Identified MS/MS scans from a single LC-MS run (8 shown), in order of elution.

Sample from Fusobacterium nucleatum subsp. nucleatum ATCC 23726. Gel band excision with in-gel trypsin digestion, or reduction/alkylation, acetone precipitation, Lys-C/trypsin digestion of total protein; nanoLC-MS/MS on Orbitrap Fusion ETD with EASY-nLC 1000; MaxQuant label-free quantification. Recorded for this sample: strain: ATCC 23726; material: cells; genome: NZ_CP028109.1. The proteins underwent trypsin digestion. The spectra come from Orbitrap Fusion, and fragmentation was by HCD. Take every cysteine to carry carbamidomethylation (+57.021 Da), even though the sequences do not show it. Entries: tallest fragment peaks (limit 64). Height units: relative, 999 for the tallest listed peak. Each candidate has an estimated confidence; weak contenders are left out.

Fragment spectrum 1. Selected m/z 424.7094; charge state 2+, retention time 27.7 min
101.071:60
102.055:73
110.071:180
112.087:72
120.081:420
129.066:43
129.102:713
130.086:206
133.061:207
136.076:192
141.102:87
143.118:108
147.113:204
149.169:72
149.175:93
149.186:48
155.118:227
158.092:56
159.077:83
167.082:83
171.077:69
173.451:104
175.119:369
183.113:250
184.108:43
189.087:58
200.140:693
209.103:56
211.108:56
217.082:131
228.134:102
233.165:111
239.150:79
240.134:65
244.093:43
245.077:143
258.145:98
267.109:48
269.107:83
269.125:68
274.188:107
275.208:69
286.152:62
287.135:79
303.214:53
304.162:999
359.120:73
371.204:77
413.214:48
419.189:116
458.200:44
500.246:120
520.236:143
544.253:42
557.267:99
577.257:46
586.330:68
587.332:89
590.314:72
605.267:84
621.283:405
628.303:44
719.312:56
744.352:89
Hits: {"NLTTDER": "firm, 99%"}
Interpreted peaks: 175.119 = y1, 304.162 = y2, 419.189 = y3, 520.236 = y4, 621.283 = y5, 228.134 = b2, 158.092 = y1-NH3, 286.152 = y2-H2O, 287.135 = y2-NH3, 211.108 = b2-NH3, 200.140 = a2, 102.055 = Imm-E, 112.087 = Imm-R-NH3

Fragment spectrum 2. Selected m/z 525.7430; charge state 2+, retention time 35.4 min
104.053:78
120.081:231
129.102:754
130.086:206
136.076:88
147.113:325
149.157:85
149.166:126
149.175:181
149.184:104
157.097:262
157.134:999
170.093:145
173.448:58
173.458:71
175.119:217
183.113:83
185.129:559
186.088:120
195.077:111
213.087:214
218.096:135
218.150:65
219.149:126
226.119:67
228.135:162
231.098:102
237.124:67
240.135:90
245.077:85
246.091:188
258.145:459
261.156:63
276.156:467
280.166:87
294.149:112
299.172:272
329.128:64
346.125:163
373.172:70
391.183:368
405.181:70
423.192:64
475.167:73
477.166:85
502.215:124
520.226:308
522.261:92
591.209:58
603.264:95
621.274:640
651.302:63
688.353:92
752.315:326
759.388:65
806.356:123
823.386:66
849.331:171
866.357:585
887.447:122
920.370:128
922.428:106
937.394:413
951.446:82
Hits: {"LANMTEDEK": "firm, 99%"}
Interpreted peaks: 147.113 = y1, 276.156 = y2, 391.183 = y3, 520.226 = y4, 621.274 = y5, 752.315 = y6, 866.357 = y7, 937.394 = y8, 185.129 = b2, 299.172 = b3, 129.102 = y1-H2O, 130.086 = y1-NH3, 258.145 = y2-H2O, 373.172 = y3-H2O, 502.215 = y4-H2O, 603.264 = y5-H2O, 849.331 = y7-NH3, 920.370 = y8-NH3, 157.134 = a2, 186.088 = internal AN, 213.087 = internal TE-H2O, 218.096 = internal NM-CO, 231.098 = internal TE, 245.077 = internal ED, 246.091 = internal NM, 346.125 = internal TED, 475.167 = internal TEDE, 477.166 = internal MTED, 104.053 = Imm-M
Apparently also in the isolation window: VGAATEVEM(ox)K, charge 2, m/z 525.76; its peaks: 157.097 = b2, 228.135 = b3, 294.149 = y2, 423.192 = y3, 522.261 = y4, 651.302 = y5, 823.386 = y7, 951.446 = y9

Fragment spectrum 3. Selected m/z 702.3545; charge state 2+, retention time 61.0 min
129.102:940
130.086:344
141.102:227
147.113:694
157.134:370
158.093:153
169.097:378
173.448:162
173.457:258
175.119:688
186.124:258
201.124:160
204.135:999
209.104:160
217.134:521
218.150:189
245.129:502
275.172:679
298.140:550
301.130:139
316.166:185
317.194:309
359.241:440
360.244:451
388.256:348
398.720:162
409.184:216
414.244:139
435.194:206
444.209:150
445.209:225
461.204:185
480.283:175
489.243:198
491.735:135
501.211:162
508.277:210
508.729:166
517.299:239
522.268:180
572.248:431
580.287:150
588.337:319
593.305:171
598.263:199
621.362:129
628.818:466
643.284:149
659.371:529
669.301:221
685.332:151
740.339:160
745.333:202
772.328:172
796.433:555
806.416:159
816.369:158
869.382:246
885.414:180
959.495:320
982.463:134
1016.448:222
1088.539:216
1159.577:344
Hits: {"FPAEYHAAELAGK": "good, 90%"}
Interpreted peaks: 147.113 = y1, 204.135 = y2, 275.172 = y3, 388.256 = y4, 517.299 = y5, 588.337 = y6, 659.371 = y7, 796.433 = y8, 398.720 = y8²⁺, 959.495 = y9, 1088.539 = y10, 1159.577 = y11, 580.287 = y11²⁺, 628.818 = y12²⁺, 245.129 = b2, 316.166 = b3, 445.209 = b4, 745.333 = b6, 816.369 = b7, 444.209 = b8²⁺, 1016.448 = b9, 508.729 = b9²⁺, 129.102 = y1-H2O, 130.086 = y1-NH3, 186.124 = y2-H2O, 217.134 = a2, 141.102 = internal PA-CO, 169.097 = internal PA, 209.104 = internal HA, 298.140 = internal PAE, 301.130 = internal YH, 409.184 = internal HAAE, 461.204 = internal PAEY, 501.211 = internal AEYH, 598.263 = internal PAEYH, 669.301 = internal PAEYHA

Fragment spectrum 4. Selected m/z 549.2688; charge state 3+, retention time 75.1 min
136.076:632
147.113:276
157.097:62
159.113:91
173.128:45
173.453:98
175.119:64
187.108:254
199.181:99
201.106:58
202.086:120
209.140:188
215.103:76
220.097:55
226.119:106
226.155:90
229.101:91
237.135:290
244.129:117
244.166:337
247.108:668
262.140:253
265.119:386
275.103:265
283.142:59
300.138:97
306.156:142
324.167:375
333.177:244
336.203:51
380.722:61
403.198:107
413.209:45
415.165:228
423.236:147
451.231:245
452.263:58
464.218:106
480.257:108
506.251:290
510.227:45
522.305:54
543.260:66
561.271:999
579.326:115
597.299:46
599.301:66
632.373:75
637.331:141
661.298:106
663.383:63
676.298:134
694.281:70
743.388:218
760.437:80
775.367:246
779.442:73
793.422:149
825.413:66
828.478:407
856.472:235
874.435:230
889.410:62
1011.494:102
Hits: {"EYGVSVHVVDPMADK": "firm, 99%"}
Interpreted peaks: 147.113 = y1, 262.140 = y2, 333.177 = y3, 464.218 = y4, 561.271 = y5, 676.298 = y6, 775.367 = y7, 874.435 = y8, 1011.494 = y9, 506.251 = y9²⁺, 599.301 = y11²⁺, 244.129 = y2-H2O, 275.103 = b2-H2O, 265.119 = a2, 157.097 = internal GV, 159.113 = internal VS-CO, 187.108 = internal VS, 201.106 = internal PM-CO, 209.140 = internal VH-CO, 215.103 = internal VD, 229.101 = internal PM, 237.135 = internal VH, 300.138 = internal PMA, 306.156 = internal SVH-H2O, 324.167 = internal SVH, 336.203 = internal VHV, 415.165 = internal DPMA, 423.236 = internal VSVH, 451.231 = internal HVVD, 136.076 = Imm-Y

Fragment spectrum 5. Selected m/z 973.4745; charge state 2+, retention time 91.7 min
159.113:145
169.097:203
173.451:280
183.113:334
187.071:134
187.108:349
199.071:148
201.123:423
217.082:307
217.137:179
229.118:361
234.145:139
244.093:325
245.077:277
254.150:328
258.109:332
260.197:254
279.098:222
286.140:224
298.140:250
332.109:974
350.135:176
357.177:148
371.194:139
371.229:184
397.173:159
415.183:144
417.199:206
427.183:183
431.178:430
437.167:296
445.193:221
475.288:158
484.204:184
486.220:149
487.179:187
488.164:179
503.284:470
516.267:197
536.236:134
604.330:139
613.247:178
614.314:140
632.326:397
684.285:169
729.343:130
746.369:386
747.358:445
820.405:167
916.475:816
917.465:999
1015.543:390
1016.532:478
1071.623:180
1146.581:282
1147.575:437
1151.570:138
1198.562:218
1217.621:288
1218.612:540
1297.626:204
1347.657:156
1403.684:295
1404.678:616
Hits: {"ISAYDVVNTYSEEQLSK": "good, 90%"}
Interpreted peaks: 234.145 = y2, 475.288 = y4, 604.330 = y5, 820.405 = y7, 1198.562 = y10, 1297.626 = y11, 201.123 = b2, 747.358 = y13-H2O²⁺, 183.113 = b2-H2O, 254.150 = b3-H2O

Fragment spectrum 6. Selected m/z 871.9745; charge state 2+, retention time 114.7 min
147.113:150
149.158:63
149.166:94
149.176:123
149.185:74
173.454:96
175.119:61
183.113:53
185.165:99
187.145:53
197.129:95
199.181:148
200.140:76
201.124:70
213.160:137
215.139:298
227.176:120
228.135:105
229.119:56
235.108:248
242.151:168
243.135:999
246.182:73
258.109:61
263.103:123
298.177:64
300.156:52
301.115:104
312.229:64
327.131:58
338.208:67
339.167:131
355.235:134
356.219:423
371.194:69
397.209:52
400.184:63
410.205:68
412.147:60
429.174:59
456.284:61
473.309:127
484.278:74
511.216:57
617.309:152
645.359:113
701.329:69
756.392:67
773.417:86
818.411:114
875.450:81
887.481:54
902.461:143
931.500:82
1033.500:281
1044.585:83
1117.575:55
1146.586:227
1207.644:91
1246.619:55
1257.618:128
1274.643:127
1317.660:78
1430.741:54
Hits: {"LELIQLMEQGDQVVK": "firm, 99%"}
Interpreted peaks: 147.113 = y1, 246.182 = y2, 473.309 = y4, 645.359 = y6, 773.417 = y7, 902.461 = y8, 1033.500 = y9, 1146.586 = y10, 1274.643 = y11, 243.135 = b2, 356.219 = b3, 456.284 = y4-NH3, 756.392 = y7-NH3, 1257.618 = y11-NH3, 338.208 = b3-H2O, 215.139 = a2, 199.181 = internal LI-CO, 200.140 = internal QV-CO, 227.176 = internal LI, 228.135 = internal QV, 242.151 = internal IQ, 258.109 = internal EQ, 301.115 = internal QGD, 355.235 = internal LIQ, 400.184 = internal GDQV, 429.174 = internal QGDQ, 484.278 = internal ELIQ

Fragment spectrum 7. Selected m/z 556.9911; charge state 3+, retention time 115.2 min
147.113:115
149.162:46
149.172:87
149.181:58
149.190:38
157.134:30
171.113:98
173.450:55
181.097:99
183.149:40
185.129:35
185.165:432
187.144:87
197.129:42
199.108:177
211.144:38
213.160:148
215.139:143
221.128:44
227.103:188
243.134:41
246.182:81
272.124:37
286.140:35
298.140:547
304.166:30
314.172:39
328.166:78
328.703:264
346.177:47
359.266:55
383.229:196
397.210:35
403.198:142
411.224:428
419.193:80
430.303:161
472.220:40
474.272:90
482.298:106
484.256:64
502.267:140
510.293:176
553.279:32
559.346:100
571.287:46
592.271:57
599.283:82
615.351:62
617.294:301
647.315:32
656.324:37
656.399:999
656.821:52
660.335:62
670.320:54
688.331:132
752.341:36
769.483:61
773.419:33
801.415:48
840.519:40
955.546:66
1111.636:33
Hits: {"VLPTFGVDALPEALVK": "firm, 99%"}
Interpreted peaks: 147.113 = y1, 246.182 = y2, 359.266 = y3, 430.303 = y4, 559.346 = y5, 656.399 = y6, 328.703 = y6²⁺, 769.483 = y7, 840.519 = y8, 955.546 = y9, 1111.636 = y11, 213.160 = b2, 615.351 = b6, 185.165 = a2, 272.124 = internal GVD, 286.140 = internal VDA, 298.140 = internal PEA, 304.166 = internal FGV, 314.172 = internal EAL, 328.166 = internal PTF-H2O, 346.177 = internal PTF, 397.210 = internal DALP, 403.198 = internal PTFG, 411.224 = internal ALPE, 419.193 = internal FGVD, 502.267 = internal PTFGV, 510.293 = internal PEALV, 617.294 = internal PTFGVD

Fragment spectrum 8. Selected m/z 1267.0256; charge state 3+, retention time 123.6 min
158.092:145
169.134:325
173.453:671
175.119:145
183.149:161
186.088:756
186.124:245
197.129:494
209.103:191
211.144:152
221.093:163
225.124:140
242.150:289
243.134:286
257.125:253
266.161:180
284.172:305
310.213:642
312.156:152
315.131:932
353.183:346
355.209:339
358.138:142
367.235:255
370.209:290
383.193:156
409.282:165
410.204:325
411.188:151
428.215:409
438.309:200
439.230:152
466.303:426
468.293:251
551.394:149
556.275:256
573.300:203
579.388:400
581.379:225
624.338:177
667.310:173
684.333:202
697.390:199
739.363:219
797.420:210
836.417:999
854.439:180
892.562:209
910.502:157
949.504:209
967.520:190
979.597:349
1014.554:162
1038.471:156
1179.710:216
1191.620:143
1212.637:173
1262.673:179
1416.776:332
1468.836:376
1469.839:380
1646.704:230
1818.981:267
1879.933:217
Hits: {"NAELQQLGIPVIVGIYGTNPAGGGYHSISPTILIAHK": "good, 90%"}
Interpreted peaks: 284.172 = y2, 355.209 = y3, 468.293 = y4, 581.379 = y5, 892.562 = y8, 979.597 = y9, 1179.710 = y11, 1818.981 = y18, 1212.637 = y24²⁺, 1416.776 = y28²⁺, 186.088 = b2, 315.131 = b3, 428.215 = b4, 556.275 = b5, 684.333 = b6, 797.420 = b7, 854.439 = b8, 967.520 = b9, 266.161 = y2-H2O, 410.204 = b4-H2O, 411.188 = b4-NH3, 667.310 = b6-NH3, 949.504 = b9-H2O, 158.092 = a2, 169.134 = internal PV-CO, 183.149 = internal IP-CO, 197.129 = internal PV, 209.103 = internal AH, 211.144 = internal IP, 221.093 = internal YG, 225.124 = internal EL-H2O, 242.150 = internal LQ, 243.134 = internal EL, 257.125 = internal QQ, 310.213 = internal IPV, 367.235 = internal GIPV, 370.209 = internal LQQ, 409.282 = internal PVIV, 466.303 = internal PVIVG, 579.388 = internal PVIVGI